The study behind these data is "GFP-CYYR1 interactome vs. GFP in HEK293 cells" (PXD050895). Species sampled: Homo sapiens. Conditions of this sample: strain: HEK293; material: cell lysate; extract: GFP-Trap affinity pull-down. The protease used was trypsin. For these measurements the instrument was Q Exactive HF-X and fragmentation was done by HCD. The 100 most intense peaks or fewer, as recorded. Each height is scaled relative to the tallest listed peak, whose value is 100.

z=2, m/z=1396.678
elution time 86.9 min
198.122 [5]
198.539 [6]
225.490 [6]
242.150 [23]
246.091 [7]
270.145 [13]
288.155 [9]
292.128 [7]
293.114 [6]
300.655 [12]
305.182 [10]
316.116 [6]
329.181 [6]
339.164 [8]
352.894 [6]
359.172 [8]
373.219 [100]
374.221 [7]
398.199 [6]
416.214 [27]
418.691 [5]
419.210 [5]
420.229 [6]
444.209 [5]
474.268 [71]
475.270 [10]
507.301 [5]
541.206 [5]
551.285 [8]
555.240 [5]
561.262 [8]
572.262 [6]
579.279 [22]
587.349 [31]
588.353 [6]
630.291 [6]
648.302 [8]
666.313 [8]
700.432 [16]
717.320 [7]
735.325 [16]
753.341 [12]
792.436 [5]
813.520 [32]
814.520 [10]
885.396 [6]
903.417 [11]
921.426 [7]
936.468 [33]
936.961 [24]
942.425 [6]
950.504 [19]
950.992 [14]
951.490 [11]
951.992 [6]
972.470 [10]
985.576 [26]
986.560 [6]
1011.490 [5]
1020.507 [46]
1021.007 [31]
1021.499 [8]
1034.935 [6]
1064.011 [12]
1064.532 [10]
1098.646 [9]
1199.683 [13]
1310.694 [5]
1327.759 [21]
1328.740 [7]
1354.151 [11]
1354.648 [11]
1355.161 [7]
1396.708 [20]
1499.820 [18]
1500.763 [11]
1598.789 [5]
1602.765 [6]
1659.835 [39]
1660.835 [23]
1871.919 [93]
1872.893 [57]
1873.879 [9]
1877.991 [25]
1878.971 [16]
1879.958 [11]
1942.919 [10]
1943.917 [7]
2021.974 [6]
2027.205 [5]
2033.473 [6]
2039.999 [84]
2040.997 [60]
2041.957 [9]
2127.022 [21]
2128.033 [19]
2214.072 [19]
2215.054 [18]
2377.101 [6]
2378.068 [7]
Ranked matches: {"SSLQYSSPAPDGCGDQTLGDLLLTPTR": "99%"}
Formula: C118H190N32O44S; Calculated monoisotopic mass: 2791.3334 Da; Cleavages seen: 18 of 26; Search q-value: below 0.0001; Protein: Trifunctional purine biosynthetic protein adenosine-3 (GART, P22102); Residues: 634-660; Organism: Homo sapiens
Peak assignments: internal-LQ = 242.150; b3-H2O = 270.145; b3 = 288.155; internal-QY = 292.128; internal-SLQ = 329.181; y3 = 373.219; y3 M+1 = 374.221; b4-H2O = 398.199; b4 = 416.214; y4 = 474.268; y4 M+1 = 475.270; internal-PAPDGC = 541.206; a5 = 551.285; b5-H2O = 561.262; b5 = 579.279; y5 = 587.349; y5 M+1 = 588.353; b6-H2O = 648.302; b6 = 666.313; y6 = 700.432; b7-H2O = 735.325; b7 = 753.341; y7 = 813.520; y7 M+1 = 814.520; b9-H2O = 903.417; b9 = 921.426; y18++ = 936.468; y9 = 985.576; y20-H2O++ = 1011.490; y20++ = 1020.507; y20++ M+1 = 1021.007; y21++ = 1064.011; y10 = 1098.646; y11 = 1199.683; y12 = 1327.759; y14 = 1499.820; y16 = 1659.835; y16 M+1 = 1660.835; y18 = 1871.919; y19 = 1942.919; y19 M+1 = 1943.917; y20-H2O = 2021.974; y20 = 2039.999; y20 M+1 = 2040.997; y21 = 2127.022; y21 M+1 = 2128.033; y22 = 2214.072; y23 = 2377.101